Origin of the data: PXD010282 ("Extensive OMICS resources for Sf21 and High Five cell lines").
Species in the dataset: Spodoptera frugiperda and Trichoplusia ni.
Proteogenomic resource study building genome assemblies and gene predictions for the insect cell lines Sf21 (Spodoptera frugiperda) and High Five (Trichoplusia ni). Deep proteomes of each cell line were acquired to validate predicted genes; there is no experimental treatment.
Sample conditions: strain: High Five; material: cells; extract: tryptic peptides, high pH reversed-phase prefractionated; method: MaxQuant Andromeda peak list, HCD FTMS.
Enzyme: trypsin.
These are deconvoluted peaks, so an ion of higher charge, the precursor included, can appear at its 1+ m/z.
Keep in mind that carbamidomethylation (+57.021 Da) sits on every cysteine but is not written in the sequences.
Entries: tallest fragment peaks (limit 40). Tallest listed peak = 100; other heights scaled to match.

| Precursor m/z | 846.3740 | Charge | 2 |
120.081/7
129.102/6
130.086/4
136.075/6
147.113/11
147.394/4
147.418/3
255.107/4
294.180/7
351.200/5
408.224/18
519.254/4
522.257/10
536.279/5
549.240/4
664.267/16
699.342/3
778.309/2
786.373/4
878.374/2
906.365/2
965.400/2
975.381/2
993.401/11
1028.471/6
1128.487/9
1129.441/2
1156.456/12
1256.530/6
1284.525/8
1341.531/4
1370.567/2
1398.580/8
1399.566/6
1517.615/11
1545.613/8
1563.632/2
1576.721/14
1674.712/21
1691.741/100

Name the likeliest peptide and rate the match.
DRYNDNQSYQGGFK (near certain, 99%)

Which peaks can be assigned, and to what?
120.081 -> F immonium | 129.102 -> y1-H2O+ | 130.086 -> y1-NH3+ | 136.075 -> Y immonium | 147.113 -> y1+ | 255.107 -> b2-NH3+ | 294.180 -> y2+ | 351.200 -> y3+ | 408.224 -> y4+ | 519.254 -> y5-NH3+ | 536.279 -> y5+ | 549.240 -> b4+ | 664.267 -> b5+ | 699.342 -> y6+ | 778.309 -> b6+ | 786.373 -> y7+ | 878.374 -> a7+ | 906.365 -> b7+ | 965.400 -> a8+ | 975.381 -> b8-H2O+ | 993.401 -> b8+ | 1028.471 -> y9+ | 1156.456 -> b9+ | 1256.530 -> a10+ | 1284.525 -> b10+ | 1341.531 -> b11+ | 1370.567 -> a12+ | 1398.580 -> b12+ | 1545.613 -> b13+ | 1576.721 -> y13+ | 1691.741 -> prec+

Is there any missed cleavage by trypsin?
1 found, after R2.

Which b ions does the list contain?
b4, b5, b6, b7, b8, b9, b10, b11, b12 and b13.